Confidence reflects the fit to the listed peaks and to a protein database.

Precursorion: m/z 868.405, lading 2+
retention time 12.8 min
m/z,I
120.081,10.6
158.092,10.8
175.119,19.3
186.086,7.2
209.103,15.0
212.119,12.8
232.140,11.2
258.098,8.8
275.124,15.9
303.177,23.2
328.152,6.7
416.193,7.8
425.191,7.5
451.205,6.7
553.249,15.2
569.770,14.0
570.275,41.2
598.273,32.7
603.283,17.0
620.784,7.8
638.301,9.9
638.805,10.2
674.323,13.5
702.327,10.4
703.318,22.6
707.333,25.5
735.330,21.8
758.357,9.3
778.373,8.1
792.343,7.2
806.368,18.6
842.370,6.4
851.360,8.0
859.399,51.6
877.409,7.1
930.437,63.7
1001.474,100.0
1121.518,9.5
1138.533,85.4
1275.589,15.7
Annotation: 175.119 (y1 +R), 232.140 (y2 +G), 303.177 (y3 +A), 603.283 (y6 +GNE), 674.323 (y7 +A), 859.399 (y9 +GQ), 930.437 (y10 +A), 1001.474 (y11 +A), 1138.533 (y12 +H), 569.770 (y12++), 1275.589 (y13 +H), 638.301 (y13++), 702.327 (y15++ +GA), 598.273 (b6), 735.330 (b7 +H), 806.368 (b8 +A), 877.409 (b9 +A), 158.092 (y1-NH3), 842.370 (y9-NH3), 570.275 (a6), 707.333 (a7), 778.373 (a8), 186.086 (int(GQ)), 209.103 (int(AH)), 275.124 (int(HH)), 120.081 (imm(F)), 638.805 (y13++ isotope)
Possible peptides: {"FGQGAHHAAGQAGNEAGR": "confident"}
Elemental formula: C71H106N28O24; Monoisotopic mass: 1734.7935 Da; Share of listed intensity explained: 84%; Protein match: Suprabasin (SBSN, Q6UWP8); Order not fixed by the main ion series: F1-Q3, G4-A5, G10-Q11, G13-E15

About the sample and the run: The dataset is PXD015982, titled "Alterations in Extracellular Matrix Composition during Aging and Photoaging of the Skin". Source species: Homo sapiens. Conditions of this sample: material: skin, inner arm (sun-protected). Digestion enzyme: trypsin. Run on LTQ Orbitrap Velos.